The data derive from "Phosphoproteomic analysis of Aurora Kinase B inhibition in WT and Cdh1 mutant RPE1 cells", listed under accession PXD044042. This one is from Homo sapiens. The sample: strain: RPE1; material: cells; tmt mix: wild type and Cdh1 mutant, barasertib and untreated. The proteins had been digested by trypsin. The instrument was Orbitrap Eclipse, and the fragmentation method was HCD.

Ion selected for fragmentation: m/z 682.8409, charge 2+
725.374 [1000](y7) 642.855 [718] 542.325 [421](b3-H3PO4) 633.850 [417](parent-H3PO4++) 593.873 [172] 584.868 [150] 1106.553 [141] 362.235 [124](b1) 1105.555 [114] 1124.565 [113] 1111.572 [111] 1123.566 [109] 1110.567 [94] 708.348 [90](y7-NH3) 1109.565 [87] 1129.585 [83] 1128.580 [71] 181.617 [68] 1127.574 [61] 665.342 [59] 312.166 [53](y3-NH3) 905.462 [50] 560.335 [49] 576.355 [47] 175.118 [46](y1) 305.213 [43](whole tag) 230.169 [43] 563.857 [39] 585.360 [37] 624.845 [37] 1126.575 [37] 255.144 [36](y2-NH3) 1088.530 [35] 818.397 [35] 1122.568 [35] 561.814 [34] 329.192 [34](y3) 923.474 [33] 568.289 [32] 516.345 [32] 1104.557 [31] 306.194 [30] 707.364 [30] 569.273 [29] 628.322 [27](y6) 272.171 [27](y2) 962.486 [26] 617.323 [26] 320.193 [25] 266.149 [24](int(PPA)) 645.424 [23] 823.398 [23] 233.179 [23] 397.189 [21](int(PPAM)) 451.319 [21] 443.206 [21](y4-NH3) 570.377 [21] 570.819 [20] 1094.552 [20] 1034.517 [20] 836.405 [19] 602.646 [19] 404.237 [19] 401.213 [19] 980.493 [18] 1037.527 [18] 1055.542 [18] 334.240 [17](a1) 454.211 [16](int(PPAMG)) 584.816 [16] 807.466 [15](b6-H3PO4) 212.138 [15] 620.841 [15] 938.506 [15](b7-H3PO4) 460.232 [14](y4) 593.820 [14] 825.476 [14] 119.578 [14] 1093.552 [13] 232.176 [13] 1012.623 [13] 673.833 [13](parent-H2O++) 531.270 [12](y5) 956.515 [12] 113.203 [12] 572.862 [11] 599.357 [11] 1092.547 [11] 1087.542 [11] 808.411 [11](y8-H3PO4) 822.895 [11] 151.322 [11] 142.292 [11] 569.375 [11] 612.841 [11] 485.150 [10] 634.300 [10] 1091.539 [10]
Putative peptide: (tmtpro)-GPT(ph)PPAMGPR, 99%
Calculated monoisotopic mass: 1363.6644 Da | Precursor mass error: +2.1 ppm | Explained intensity: 42% | Bond coverage: 8 of 9